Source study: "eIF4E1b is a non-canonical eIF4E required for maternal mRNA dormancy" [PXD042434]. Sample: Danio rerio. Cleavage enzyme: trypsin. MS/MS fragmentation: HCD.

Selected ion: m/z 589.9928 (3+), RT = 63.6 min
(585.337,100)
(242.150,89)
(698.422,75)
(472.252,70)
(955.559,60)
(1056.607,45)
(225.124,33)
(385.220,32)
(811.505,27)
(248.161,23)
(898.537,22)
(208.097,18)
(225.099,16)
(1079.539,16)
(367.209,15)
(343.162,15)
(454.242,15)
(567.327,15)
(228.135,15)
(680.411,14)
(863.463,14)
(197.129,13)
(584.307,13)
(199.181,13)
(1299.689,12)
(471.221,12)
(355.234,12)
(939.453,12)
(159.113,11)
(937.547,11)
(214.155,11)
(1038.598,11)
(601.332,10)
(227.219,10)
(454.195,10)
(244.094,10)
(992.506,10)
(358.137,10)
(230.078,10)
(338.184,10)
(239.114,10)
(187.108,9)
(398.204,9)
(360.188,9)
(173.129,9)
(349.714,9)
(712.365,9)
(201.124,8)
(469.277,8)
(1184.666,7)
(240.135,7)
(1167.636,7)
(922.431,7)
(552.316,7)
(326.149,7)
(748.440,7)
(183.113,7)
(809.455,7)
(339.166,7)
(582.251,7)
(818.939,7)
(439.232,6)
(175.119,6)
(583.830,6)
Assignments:
* 248.161 = y2 +TK
* 385.220 = y3 +H
* 472.252 = y4 +S
* 585.337 = y5 +I
* 698.422 = y6 +I
* 349.714 = y6 2+
* 811.505 = y7 +L
* 898.537 = y8 +S
* 955.559 = y9 +G
* 1056.607 = y10 +T
* 1184.666 = y11 +Q
* 1299.689 = y12 +D
* 242.150 = b2 +LQ
* 355.234 = b3 +L
* 469.277 = b4 +N
* 584.307 = b5 +D
* 712.365 = b6 +Q
* 367.209 = y3-H2O
* 454.242 = y4-H2O
* 567.327 = y5-H2O
* 680.411 = y6-H2O
* 937.547 = y9-H2O
* 1038.598 = y10-H2O
* 1167.636 = y11-NH3
* 583.830 = y11-H2O 2+
* 818.939 = y15-H2O 2+
* 225.124 = b2-NH3
* 939.453 = b9-H2O
* 214.155 = a2
* 173.129 = internal-SL-CO
* 183.113 = internal-SL-H2O
* 201.124 = internal-SL
* 225.099 = internal-SH
* 228.135 = internal-LN
* 230.078 = internal-ND
* 239.114 = internal-HT
* 244.094 = internal-DQ
* 326.149 = internal-SHT
* 338.184 = internal-ISH
* 343.162 = internal-LND
* 358.137 = internal-NDQ
* 439.232 = internal-ISHT
* 471.221 = internal-QLND
First choice: LQLNDQTGSLIISHTK (0.99)
PTMs: none; Theoretical neutral mass: 1766.9527 Da; Intensity explained: 82%; Cleavages seen: 13 of 15; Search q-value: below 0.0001; Source protein: Uncharacterized protein wu:fi37e09 isoform X1 (wu:fi37e09, A0A8M1RI06); Observed mass: 1766.957 Da; Stretches of unproven order: L1-Q2, T15-K16